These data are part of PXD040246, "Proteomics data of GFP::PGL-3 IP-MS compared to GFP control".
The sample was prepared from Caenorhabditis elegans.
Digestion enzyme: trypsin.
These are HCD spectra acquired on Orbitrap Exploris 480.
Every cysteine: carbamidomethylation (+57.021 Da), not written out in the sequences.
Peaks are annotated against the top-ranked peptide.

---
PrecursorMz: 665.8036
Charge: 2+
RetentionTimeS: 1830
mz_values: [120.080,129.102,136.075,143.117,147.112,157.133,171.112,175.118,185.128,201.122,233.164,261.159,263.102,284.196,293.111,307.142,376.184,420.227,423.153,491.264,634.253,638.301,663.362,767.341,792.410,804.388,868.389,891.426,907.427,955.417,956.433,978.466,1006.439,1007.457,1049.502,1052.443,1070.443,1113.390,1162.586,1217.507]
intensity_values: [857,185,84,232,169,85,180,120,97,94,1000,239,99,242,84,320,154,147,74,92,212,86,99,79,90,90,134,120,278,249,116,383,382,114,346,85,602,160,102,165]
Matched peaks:
147.11 → y1 +K
307.14 → y2 +C
420.23 → y3 +I
491.26 → y4 +A
638.30 → y5 +M[Oxidation]
767.34 → y6 +E
868.39 → y7 +T
955.42 → y8 +S
1070.44 → y9 +D
1217.51 → y10 +F
261.16 → b2 +LF
376.18 → b3 +D
129.10 → y1-18
804.39 → y7-64
891.43 → y8-64
1052.44 → y9-18
233.16 → a2
157.13 → int. AI-28
185.13 → int. AI
263.10 → int. FD
120.08 → Imm-F
Candidates, best first:
  LFDSTEM[Oxidation]AICK (confident)
Modified residues: oxidation on M7
Mass error: -1.4 ppm
Cleavages seen: 10 of 10
Protein: Protein CLASP-2 (cls-2, P32744)
Residues: 867-877
Measured neutral mass: 1329.593 Da